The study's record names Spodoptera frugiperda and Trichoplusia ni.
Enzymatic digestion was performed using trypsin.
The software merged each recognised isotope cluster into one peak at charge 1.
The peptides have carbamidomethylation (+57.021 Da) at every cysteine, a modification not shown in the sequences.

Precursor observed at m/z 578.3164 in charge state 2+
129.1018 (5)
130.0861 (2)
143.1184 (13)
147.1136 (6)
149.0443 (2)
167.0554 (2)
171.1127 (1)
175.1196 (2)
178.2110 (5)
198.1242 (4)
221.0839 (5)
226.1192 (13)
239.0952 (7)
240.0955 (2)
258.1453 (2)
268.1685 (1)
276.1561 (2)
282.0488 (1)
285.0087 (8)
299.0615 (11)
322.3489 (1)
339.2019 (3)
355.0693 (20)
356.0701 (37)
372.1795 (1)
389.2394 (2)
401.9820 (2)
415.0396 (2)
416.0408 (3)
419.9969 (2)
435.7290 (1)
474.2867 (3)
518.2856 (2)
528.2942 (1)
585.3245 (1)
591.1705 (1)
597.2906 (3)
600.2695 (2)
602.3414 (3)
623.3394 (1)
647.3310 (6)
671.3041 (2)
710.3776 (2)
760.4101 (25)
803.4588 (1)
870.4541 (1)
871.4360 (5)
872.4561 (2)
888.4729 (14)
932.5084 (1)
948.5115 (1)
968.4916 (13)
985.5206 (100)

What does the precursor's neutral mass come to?
With 1.00728 as the proton mass, (m/z − 1.00728) × 2 = 1154.618 Da.

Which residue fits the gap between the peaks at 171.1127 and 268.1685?
The gap comes to 97.0558. The residue that fits is proline (P), residue mass 97.0528.

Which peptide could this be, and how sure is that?
* GIPQLEELEK: 0.99

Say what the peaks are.
129.1018 y1-H2O, 130.0861 y1-NH3, 143.1184 a2, 147.1136 y1, 171.1127 b2, 198.1242 PQ-CO internal, 226.1192 PQ internal, 258.1453 y2-H2O, 268.1685 b3, 276.1561 y2, 339.2019 IPQ internal, 372.1795 LEE internal, 389.2394 y3, 435.7290 y7-H2O^2+, 518.2856 y4, 597.2906 PQLEE internal, 647.3310 y5, 710.3776 PQLEEL internal, 760.4101 y6, 870.4541 y7-H2O, 871.4360 y7-NH3, 888.4729 y7, 968.4916 y8-NH3, 985.5206 y8